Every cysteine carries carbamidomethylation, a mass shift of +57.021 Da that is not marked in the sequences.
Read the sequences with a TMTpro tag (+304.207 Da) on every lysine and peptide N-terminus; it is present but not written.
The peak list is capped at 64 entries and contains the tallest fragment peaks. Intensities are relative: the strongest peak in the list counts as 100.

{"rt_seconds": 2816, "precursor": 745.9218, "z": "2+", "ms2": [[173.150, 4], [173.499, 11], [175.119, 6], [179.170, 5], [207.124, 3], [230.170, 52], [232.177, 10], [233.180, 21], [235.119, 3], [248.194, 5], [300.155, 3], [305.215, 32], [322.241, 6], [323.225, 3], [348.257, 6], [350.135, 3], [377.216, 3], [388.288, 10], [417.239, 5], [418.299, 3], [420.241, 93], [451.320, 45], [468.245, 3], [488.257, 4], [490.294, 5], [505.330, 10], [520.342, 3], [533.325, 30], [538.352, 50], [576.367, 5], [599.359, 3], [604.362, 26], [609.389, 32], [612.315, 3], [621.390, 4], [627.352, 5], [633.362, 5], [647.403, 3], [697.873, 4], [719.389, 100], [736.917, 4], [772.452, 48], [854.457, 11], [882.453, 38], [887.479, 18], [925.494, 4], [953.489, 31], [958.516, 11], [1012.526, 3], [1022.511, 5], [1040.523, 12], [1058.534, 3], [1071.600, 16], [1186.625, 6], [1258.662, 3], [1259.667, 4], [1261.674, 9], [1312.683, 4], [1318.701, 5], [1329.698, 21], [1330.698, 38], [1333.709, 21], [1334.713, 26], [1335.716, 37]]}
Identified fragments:
300.155 → internal LAD
305.215 → tag ion
350.135 → internal ADY
420.241 → b1
451.320 → y1
505.330 → a2
520.342 → y2-18
533.325 → b2
538.352 → y2
576.367 → a3
604.362 → b3
609.389 → y3
719.389 → b4
736.917 → prec-18^2+
772.452 → y4
854.457 → a5
882.453 → b5
887.479 → y5
925.494 → a6
953.489 → b6
958.516 → y6
1012.526 → a7
1022.511 → b7-18
1040.523 → b7
1071.600 → y7
Sequence: DLADYASK
Match probability: 99%
Modified residues: only the fixed ones; Chemical formula: C54[13C]14H109N11[15N]4O21; Mass error: +1.1 ppm; Intensity explained: 63%; Cleavages seen: 7 of 7; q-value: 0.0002; Protein match: Ubiquitin conjugation factor E4 A (Ube4a, Q6P7A2); Species: Rattus norvegicus

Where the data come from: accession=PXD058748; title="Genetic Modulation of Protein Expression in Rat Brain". Sample from Rattus norvegicus. Recorded for this sample: material: whole brain. Proteins were cut into peptides with trypsin. The measurements used Orbitrap Fusion as the mass spectrometer and HCD for fragmentation.